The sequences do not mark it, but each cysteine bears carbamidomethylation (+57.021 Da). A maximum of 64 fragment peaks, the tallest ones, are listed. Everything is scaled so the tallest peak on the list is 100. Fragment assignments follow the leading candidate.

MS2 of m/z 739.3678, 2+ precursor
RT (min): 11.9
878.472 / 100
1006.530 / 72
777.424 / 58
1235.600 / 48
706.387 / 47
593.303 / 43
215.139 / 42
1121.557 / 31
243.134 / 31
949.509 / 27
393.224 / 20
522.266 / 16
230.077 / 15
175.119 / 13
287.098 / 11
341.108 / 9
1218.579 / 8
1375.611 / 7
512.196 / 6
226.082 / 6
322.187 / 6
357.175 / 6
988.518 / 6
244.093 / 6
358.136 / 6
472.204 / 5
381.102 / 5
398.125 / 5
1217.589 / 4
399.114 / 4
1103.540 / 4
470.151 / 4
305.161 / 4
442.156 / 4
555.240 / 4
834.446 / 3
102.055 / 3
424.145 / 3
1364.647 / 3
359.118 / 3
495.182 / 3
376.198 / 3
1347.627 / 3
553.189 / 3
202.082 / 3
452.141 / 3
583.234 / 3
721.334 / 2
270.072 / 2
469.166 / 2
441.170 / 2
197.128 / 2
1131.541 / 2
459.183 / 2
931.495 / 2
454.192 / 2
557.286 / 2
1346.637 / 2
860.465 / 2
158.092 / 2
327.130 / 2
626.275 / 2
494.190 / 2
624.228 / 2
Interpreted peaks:
175.119 → y1 +R
322.187 → y2 +F
393.224 → y3 +A
522.266 → y4 +E
593.303 → y5 +A
706.387 → y6 +L
777.424 → y7 +A
878.472 → y8 +T
949.509 → y9 +A
1006.530 → y10 +G
1121.557 → y11 +D
1235.600 → y12 +N
1364.647 → y13 +E
243.134 → b2 +LE
357.175 → b3 +N
472.204 → b4 +D
158.092 → y1-NH3
305.161 → y2-NH3
376.198 → y3-NH3
860.465 → y8-H2O
931.495 → y9-H2O
988.518 → y10-H2O
1103.540 → y11-H2O
1217.589 → y12-H2O
1218.579 → y12-NH3
1346.637 → y13-H2O
1347.627 → y13-NH3
454.192 → b4-H2O
512.196 → b5-NH3
583.234 → b6-NH3
215.139 → a2
202.082 → int ND-CO
226.082 → int EN-H2O
230.077 → int ND
244.093 → int EN
287.098 → int NDG
341.108 → int END-H2O
358.136 → int NDGA
359.118 → int END
102.055 → imm(E)
Proposed peptide: LENDGATALAEAFR [99%]
Molecular formula: C63H100N18O23; Monoisotopic mass: 1476.7209 Da; Mass error: +0.1 ppm; Explained intensity: 90%; Cleavages seen: 13 of 13; Order not shown by the fragments: none

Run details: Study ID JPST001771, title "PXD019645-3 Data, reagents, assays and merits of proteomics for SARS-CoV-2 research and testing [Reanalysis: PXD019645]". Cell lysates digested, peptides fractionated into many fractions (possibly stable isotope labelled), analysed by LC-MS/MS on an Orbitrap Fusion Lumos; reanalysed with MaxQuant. Experimental condition: material: cells. Cleaved with trypsin. Spectrometer: Orbitrap Fusion Lumos.